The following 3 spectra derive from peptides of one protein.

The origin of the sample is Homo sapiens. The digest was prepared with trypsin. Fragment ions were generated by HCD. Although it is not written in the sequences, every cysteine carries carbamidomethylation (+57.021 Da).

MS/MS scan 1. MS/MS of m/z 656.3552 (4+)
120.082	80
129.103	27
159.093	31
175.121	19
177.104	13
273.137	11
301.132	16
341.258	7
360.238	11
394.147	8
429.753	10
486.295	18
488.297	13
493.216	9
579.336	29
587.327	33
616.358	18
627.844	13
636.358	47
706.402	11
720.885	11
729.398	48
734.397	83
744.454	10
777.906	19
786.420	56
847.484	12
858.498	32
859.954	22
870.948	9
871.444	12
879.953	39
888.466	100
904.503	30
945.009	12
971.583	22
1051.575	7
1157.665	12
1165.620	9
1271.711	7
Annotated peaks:
y1 175.12
y3 360.24
y4 488.30
y5 616.36
y6 744.45
y7 858.50
y7++ 429.75
y8 971.58
y8++ 486.30
y9 1157.67
y9++ 579.34
y10 1271.71
y10++ 636.36
y11++ 729.40
y12++ 786.42
y13++ 859.95
y14++ 888.47
y15++ 945.01
b3 341.26
b5 587.33
b6 734.40
b7 847.48
b8 904.50
b9 1051.58
b10 1165.62
y10-NH3++ 627.84
y11-NH3++ 720.89
y12-NH3++ 777.91
y14-NH3++ 879.95
a6 706.40
int NW-CO 273.14
int NW 301.13
int MDF 394.15
int VMDF 493.22
immonium F 120.08
immonium W 159.09
Rank 1: KIVMDFLGFNWNWINKQQGKR, confident

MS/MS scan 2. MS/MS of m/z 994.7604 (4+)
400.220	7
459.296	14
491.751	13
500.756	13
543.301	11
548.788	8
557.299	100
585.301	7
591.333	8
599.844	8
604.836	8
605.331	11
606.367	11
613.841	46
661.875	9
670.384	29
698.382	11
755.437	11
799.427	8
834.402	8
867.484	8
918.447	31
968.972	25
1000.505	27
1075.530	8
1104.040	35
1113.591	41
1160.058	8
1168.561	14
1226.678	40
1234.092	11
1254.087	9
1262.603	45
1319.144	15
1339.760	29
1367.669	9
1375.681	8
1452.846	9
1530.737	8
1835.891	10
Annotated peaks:
y4 459.30
y5 606.37
y7 867.48
y11 1367.67
y12 1530.74
y13++ 834.40
y15 1835.89
y15++ 918.45
y16++ 968.97
y18++ 1075.53
y19++ 1104.04
y20++ 1168.56
y21++ 1234.09
y22++ 1262.60
y23++ 1319.14
y24++ 1375.68
b5 585.30
b6 698.38
b7 799.43
b7++ 400.22
b9 1000.51
b9++ 500.76
b10 1113.59
b10++ 557.30
b11 1226.68
b11++ 613.84
b12 1339.76
b12++ 670.38
b13 1452.85
b14++ 755.44
y20-NH3++ 1160.06
y22-NH3++ 1254.09
b9-H2O++ 491.75
b10-NH3++ 548.79
b11-H2O++ 604.84
b11-NH3++ 605.33
b12-NH3++ 661.88
Rank 1: RGWGQLTSNLLLIGMEGNVTPAHYDEQQNFFAQIK, confident

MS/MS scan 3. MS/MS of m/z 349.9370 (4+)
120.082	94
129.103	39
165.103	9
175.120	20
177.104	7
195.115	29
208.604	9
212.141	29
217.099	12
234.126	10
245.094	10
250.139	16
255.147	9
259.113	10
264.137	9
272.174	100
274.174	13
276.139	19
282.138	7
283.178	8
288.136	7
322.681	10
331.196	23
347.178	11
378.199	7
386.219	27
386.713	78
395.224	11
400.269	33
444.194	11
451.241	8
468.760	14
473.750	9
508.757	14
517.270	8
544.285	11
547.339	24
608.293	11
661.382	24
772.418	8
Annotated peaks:
y1 175.12
y2 272.17
y3 400.27
y4 547.34
y4++ 274.17
y5 661.38
y5++ 331.20
y6++ 395.22
y7++ 468.76
b2 276.14
b3 347.18
b5 608.29
y2-NH3 255.15
y5-NH3++ 322.68
y6-NH3 772.42
y6-NH3++ 386.71
y8-NH3++ 517.27
b2-CH4SO 212.14
b2-NH3 259.11
b3-CH4SO 283.18
b4-NH3 444.19
immonium F 120.08
Rank 1: KM(ox)ANFQNFKPR, confident

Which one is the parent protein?
Hypoxia-inducible factor 1-alpha inhibitor (HIF1AN, Q9NWT6).

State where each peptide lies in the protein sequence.
KMANFQNFKPR (107-117), KIVMDFLGFNWNWINKQQGKR (157-177), RGWGQLTSNLLLIGMEGNVTPAHYDEQQNFFAQIK (177-211).

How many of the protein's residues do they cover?
They account for 66 of the protein's 349 residues (19%).